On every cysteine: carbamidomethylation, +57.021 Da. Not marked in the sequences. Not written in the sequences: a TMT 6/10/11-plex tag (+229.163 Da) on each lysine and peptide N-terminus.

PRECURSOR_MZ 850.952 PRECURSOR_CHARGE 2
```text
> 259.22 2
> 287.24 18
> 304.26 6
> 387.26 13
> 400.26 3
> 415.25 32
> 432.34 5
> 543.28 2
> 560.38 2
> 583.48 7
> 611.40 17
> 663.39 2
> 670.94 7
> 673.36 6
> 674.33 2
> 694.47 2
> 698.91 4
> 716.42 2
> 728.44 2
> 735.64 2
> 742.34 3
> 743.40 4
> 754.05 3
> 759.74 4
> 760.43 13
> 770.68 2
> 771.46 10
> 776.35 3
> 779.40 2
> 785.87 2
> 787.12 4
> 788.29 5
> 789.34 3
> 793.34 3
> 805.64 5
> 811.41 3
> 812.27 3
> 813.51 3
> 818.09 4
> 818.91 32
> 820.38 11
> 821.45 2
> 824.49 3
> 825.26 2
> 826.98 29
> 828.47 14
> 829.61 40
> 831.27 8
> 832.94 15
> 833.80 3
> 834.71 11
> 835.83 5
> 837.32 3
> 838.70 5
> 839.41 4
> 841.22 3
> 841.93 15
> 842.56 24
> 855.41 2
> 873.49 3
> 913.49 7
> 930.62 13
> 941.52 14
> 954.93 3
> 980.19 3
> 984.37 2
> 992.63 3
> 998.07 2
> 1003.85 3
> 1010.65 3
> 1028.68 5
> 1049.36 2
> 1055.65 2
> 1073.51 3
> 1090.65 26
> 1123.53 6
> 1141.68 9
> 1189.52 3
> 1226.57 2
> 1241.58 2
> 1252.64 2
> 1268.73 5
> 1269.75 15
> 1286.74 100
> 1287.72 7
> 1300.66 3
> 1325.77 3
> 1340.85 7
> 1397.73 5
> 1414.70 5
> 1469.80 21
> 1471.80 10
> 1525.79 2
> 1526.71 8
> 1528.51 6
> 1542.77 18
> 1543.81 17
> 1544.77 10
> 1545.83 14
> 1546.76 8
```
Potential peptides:
1) GQPVCGLSLQAEGR | almost certain
Monoisotopic mass: 1699.8878 Da; Intensity explained: 49%; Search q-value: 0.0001; Species: Homo sapiens; Observed mass: 1699.889 Da
What each peak is:
432.34 y4
560.38 y5
673.36 y6
760.43 y7
873.49 y8
930.62 y9
1090.65 y10
1286.74 y12
1414.70 y13
287.24 b1
415.25 b2
611.40 b4
771.46 b5
828.47 b6
941.52 b7
1028.68 b8
1141.68 b9
1269.75 b10
1340.85 b11
1469.80 b12
543.28 y5-17
742.34 y7-18
1073.51 y10-17
1268.73 y12-18
1397.73 y13-17
811.41 b6-17
1010.65 b8-18
1252.64 b10-17
259.22 a1
387.26 a2
583.48 a4
841.93 parent-18^2
674.33 y6+i
1287.72 y12+i

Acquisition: The sample was taken from Homo sapiens. Experimental condition: run type: fraction series; strain: Jurkat; material: cells; health: T-cell acute lymphoblastic leukemia cell line; time: 4 hours; tmt channels: vehicle (DMSO) x3, ALV1 1 µM, ALV2 1 µM; fraction: 8. Digestion was done with trypsin. Data were collected with CID fragmentation on Orbitrap Fusion Lumos. Fragment m/z values are accurate only to about 0.5.